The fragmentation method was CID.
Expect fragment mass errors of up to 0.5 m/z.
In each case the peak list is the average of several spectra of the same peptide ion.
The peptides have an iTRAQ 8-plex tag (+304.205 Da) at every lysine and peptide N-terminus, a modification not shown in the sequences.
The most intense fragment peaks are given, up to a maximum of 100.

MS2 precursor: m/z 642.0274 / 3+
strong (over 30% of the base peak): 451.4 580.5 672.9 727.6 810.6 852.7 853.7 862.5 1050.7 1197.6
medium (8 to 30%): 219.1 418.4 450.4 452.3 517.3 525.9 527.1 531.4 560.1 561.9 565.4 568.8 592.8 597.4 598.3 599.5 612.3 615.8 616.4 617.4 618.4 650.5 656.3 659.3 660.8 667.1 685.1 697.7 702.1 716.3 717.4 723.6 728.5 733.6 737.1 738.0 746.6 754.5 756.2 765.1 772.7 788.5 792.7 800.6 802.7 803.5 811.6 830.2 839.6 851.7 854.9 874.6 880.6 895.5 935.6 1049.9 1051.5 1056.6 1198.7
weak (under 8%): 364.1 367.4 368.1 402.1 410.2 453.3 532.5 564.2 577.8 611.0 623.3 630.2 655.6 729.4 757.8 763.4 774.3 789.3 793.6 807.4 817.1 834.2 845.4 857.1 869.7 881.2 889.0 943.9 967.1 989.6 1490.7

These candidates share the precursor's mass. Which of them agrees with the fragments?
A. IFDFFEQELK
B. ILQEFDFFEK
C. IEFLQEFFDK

It's B: ILQEFDFFEK. The b and y ion matches total 5 for A, 15 for B and 6 for C.

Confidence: 0.99
Fragment assignments:
418.4 → b1
451.4 → y1
452.3 → y1 isotope
525.9 → b6^2
531.4 → b2
532.5 → b2 isotope
568.8 → y6^2
580.5 → y2
599.5 → b7^2
672.9 → b8^2
697.7 → y8^2
727.6 → y3
728.5 → y3 isotope
788.5 → b4
789.3 → b4 isotope
874.6 → y4
935.6 → b5
989.6 → y5
1050.7 → b6
1051.5 → b6 isotope
1197.6 → b7
1198.7 → b7 isotope